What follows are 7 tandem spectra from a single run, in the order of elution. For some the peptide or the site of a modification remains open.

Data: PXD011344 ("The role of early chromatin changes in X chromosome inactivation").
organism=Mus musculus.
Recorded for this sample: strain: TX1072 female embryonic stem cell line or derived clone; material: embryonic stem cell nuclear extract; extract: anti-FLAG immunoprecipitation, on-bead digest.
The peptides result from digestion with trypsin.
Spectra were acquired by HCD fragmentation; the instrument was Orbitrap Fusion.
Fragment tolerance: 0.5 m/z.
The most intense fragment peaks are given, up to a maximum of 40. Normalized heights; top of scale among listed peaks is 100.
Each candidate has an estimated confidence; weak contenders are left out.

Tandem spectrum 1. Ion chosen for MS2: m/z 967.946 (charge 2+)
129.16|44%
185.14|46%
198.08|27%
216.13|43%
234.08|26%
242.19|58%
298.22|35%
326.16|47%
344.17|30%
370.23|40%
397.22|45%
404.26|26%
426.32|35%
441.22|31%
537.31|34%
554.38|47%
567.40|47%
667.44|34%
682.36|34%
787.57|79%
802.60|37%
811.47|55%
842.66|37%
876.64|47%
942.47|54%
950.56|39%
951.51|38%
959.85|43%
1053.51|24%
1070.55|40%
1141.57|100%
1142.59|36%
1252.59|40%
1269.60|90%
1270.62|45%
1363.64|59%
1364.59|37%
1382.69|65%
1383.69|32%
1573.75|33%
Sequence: unassigned

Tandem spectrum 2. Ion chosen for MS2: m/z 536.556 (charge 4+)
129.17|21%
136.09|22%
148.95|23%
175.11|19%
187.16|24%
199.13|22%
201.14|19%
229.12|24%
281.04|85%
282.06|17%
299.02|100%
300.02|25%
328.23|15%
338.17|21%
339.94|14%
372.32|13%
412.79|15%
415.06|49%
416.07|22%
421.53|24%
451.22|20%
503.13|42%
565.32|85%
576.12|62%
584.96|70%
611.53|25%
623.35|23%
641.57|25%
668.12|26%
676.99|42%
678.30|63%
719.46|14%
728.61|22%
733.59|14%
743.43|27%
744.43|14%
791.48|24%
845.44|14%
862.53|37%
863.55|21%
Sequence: LHNK(+14.02)PTFSQTIALLNIYR - 99%
Species: Mus musculus
Peak assignments:
129.17|21% "none"
136.09|22% "imm. Y"
148.95|23% "none"
175.11|19% "y1"
187.16|24% "none"
199.13|22% "none"
201.14|19% "none"
229.12|24% "none"
281.04|85% "none"
282.06|17% "none"
299.02|100% "none"
300.02|25% "none"
328.23|15% "none"
338.17|21% "y2"
339.94|14% "y5++"
372.32|13% "none"
412.79|15% "none"
415.06|49% "none"
416.07|22% "none"
421.53|24% "none"
451.22|20% "y3"
503.13|42% "none"
565.32|85% "y4"
576.12|62% "none"
584.96|70% "b10++"
611.53|25% "none"
623.35|23% "none"
641.57|25% "b11++"
668.12|26% "b12-H2O++"
676.99|42% "b12++"
678.30|63% "y5"
719.46|14% "none"
728.61|22% "none"
733.59|14% "b13++"
743.43|27% "none"
744.43|14% "none"
791.48|24% "y6"
845.44|14% "y7-NH3"
862.53|37% "y7"
863.55|21% "y7 13C"

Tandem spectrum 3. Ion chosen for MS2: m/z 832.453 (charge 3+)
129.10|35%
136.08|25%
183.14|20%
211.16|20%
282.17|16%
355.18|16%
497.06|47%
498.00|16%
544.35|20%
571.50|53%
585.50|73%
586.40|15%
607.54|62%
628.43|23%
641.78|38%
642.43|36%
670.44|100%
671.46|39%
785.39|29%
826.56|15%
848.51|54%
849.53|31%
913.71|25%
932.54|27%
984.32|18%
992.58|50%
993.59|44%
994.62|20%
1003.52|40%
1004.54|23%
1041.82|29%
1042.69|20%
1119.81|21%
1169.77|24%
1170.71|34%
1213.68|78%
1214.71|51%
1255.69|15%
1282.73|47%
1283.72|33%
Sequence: GVTGVDLYR(+14.02)GHIPLAFDPTSIPR - 90%
Species: Mus musculus
Peak assignments:
129.10|35% "a2"
136.08|25% "imm. Y"
183.14|20% "none"
211.16|20% "none"
282.17|16% "none"
355.18|16% "none"
497.06|47% "none"
498.00|16% "none"
544.35|20% "none"
571.50|53% "none"
585.50|73% "b11++"
586.40|15% "none"
607.54|62% "y11++"
628.43|23% "none"
641.78|38% "b12++ or b18+++"
642.43|36% "b7"
670.44|100% "y6"
671.46|39% "y6 13C"
785.39|29% "y7"
826.56|15% "prec-H2O+++"
848.51|54% "none"
849.53|31% "none"
913.71|25% "b17++"
932.54|27% "y8"
984.32|18% "y17++"
992.58|50% "none"
993.59|44% "none"
994.62|20% "none"
1003.52|40% "y9"
1004.54|23% "y9 13C"
1041.82|29% "y18++"
1042.69|20% "none"
1119.81|21% "y20++"
1169.77|24% "b11"
1170.71|34% "none"
1213.68|78% "y11"
1214.71|51% "y11 13C"
1255.69|15% "none"
1282.73|47% "b12"
1283.72|33% "b12 13C"

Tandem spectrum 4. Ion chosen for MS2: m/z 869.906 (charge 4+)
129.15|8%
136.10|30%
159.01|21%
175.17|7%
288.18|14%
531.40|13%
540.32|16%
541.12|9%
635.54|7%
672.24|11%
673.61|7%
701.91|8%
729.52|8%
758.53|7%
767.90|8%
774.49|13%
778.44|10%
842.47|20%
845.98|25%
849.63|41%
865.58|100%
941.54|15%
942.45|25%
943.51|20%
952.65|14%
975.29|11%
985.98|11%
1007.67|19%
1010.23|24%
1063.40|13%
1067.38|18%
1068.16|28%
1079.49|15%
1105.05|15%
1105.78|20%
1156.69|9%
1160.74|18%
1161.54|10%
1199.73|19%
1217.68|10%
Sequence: VRNGSCSIPQDLR(+14.02)DEIKECYDVYSVSSEDR - 50% / VR(+14.02)NGSCSIPQDLRDEIKECYDVYSVSSEDR - 20%
Peak assignments, assuming the first:
129.15|8% "none"
136.10|30% "imm. Y"
159.01|21% "none"
175.17|7% "y1"
288.18|14% "none"
531.40|13% "none"
540.32|16% "none"
541.12|9% "none"
635.54|7% "none"
672.24|11% "none"
673.61|7% "none"
701.91|8% "none"
729.52|8% "none"
758.53|7% "none"
767.90|8% "none"
774.49|13% "b20+++ or y19+++"
778.44|10% "b14++"
842.47|20% "none"
845.98|25% "b22+++"
849.63|41% "none"
865.58|100% "prec-H2O++++"
941.54|15% "none"
942.45|25% "y8"
943.51|20% "none"
952.65|14% "y16-H2O++"
975.29|11% "none"
985.98|11% "none"
1007.67|19% "none"
1010.23|24% "none"
1063.40|13% "b28+++"
1067.38|18% "none"
1068.16|28% "none"
1079.49|15% "b19++"
1105.05|15% "none"
1105.78|20% "none"
1156.69|9% "y10"
1160.74|18% "y19++"
1161.54|10% "none"
1199.73|19% "none"
1217.68|10% "none"

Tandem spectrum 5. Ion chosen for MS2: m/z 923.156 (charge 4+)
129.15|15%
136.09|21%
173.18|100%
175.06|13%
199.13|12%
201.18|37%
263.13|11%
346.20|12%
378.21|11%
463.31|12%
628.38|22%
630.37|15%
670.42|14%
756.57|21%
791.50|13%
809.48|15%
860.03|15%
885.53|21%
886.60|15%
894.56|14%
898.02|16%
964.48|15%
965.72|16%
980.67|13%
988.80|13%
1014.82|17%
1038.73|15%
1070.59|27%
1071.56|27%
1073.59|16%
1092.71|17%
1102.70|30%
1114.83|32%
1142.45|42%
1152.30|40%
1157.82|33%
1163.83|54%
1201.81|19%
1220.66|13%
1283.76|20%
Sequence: (-17.03)-QVESSDSDSDSDGAK(+14.02)EQSAEEPASAGGRTEGAERPR - 50%
Peak assignments:
129.15|15% "none"
136.09|21% "none"
173.18|100% "none"
175.06|13% "y1"
199.13|12% "none"
201.18|37% "none"
263.13|11% "none"
346.20|12% "none"
378.21|11% "none"
463.31|12% "none"
628.38|22% "y5"
630.37|15% "none"
670.42|14% "none"
756.57|21% "y15++"
791.50|13% "none"
809.48|15% "none"
860.03|15% "none"
885.53|21% "y17++"
886.60|15% "none"
894.56|14% "none"
898.02|16% "none"
964.48|15% "y19++"
965.72|16% "none"
980.67|13% "none"
988.80|13% "none"
1014.82|17% "none"
1038.73|15% "none"
1070.59|27% "none"
1071.56|27% "none"
1073.59|16% "none"
1092.71|17% "none"
1102.70|30% "none"
1114.83|32% "none"
1142.45|42% "none"
1152.30|40% "none"
1157.82|33% "none"
1163.83|54% "y22++"
1201.81|19% "none"
1220.66|13% "none"
1283.76|20% "none"

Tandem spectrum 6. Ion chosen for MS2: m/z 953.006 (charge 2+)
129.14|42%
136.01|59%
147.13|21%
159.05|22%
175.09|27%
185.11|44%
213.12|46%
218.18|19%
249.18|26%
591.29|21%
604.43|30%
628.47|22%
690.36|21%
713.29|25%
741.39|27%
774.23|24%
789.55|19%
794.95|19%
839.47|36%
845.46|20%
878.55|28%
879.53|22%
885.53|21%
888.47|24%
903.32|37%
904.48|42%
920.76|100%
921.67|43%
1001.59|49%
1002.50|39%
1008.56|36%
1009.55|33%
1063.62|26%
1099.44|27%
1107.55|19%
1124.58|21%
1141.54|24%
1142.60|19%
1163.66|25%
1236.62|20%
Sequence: unknown

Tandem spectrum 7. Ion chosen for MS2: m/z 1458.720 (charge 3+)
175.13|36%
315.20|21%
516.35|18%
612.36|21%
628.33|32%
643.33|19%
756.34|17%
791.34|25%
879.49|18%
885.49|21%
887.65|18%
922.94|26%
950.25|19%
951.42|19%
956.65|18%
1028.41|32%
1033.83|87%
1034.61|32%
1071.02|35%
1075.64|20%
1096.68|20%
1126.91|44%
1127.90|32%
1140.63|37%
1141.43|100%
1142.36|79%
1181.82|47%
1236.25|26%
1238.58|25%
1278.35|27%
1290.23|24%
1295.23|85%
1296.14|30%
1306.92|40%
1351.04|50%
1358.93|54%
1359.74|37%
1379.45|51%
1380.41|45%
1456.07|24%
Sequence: not identified